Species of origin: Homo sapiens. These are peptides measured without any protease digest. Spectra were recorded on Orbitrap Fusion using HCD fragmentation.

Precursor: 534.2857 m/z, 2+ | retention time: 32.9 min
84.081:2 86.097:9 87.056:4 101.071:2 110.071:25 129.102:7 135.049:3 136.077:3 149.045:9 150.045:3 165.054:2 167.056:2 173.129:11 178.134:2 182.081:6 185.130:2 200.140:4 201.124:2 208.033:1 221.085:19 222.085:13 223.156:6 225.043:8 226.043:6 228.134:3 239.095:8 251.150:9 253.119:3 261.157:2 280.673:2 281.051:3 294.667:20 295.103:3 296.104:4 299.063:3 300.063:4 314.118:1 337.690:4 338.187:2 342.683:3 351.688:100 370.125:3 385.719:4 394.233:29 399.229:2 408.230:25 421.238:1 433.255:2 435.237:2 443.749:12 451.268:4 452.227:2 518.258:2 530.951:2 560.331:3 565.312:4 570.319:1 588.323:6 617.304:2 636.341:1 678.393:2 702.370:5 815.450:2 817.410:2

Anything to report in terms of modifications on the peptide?
Negative.

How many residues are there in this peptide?
Residue count: 9.

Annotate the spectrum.
y1 +Y 182.081; y2 +A 253.119; y5 +HNI 617.304; b2 +HL 251.150; b4 +TV 451.268; b5 +H 588.323; b5^2+ 294.667; b6 +N 702.370; b6^2+ 351.688; b7 +I 815.450; b7^2+ 408.230; b8^2+ +A 443.749; b4-H2O 433.255; b5-H2O 570.319; b6-H2O^2+ 342.683; b7-H2O^2+ 399.229; b8-NH3^2+ 435.237; a2 223.156; a5 560.331; int. TV-CO 173.129; int. IA 185.130; int. NI-CO 200.140; int. TV 201.124; int. NI 228.134; int. TVHN 452.227; imm(L/I) 86.097; imm(N) 87.056; imm(H) 110.071; imm(Y) 136.077

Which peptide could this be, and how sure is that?
HLTVHNIAY [0.98]

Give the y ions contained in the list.
y1, y2 and y5.